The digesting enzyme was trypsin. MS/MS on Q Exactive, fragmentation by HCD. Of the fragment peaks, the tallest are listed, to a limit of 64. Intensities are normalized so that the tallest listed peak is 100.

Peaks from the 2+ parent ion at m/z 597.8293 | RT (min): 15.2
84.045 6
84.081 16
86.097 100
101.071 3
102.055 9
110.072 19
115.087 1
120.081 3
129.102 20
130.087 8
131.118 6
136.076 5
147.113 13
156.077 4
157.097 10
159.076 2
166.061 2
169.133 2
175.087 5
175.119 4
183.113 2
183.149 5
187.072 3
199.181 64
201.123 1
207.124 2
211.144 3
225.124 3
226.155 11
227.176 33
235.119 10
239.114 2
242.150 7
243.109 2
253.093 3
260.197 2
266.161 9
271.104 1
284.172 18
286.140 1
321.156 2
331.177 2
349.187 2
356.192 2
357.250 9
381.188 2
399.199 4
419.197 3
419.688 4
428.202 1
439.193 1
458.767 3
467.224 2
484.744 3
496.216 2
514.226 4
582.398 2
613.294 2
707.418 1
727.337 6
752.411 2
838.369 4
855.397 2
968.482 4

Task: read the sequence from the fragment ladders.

The uncharged mass of the precursor at m/z 597.8293 (2+) is 1193.644 Da.

Take water plus a proton (19.018) as the start and read the y series from the C-terminus:
y1 147.113: +128.095 = K
y2 284.172: +137.059 = H
y3 399.199: +115.027 = D
y4 514.226: +115.027 = D
y5 613.294: +99.068 = V
y6 727.337: +114.043 = N
y7 855.397: +128.060 = Q
y8 968.482: +113.085 = L/I
Subtract the last y ion from the whole peptide (MH+): 226.17 = tentatively L/I + L/I

These singly charged ions give only part of the sequence: <226.17>LQNVDDHK. L = Leu or Ile.

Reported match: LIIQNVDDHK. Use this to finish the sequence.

226.17: LI, 226.168 by calculation
Calculated mass 1193.640 Da; observed 1193.644 Da.

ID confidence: firm
Ion assignments: 84.045 immonium Q-17; 84.081 immonium K-17; 86.097 immonium L/I; 101.071 immonium Q; 110.072 immonium H; 129.102 y1-18; 130.087 y1-17; 147.113 y1; 199.181 a2; 227.176 b2; 242.150 internal IQ; 243.109 internal QN; 253.093 internal DH; 266.161 y2-18; 284.172 y2; 356.192 internal IQN; 381.188 y3-18; 399.199 y3; 419.197 y7-18^2+; 419.688 y7-17^2+; 428.202 y7^2+; 484.744 y8^2+; 496.216 y4-18; 514.226 y4; 613.294 y5; 727.337 y6; 838.369 y7-17; 855.397 y7; 968.482 y8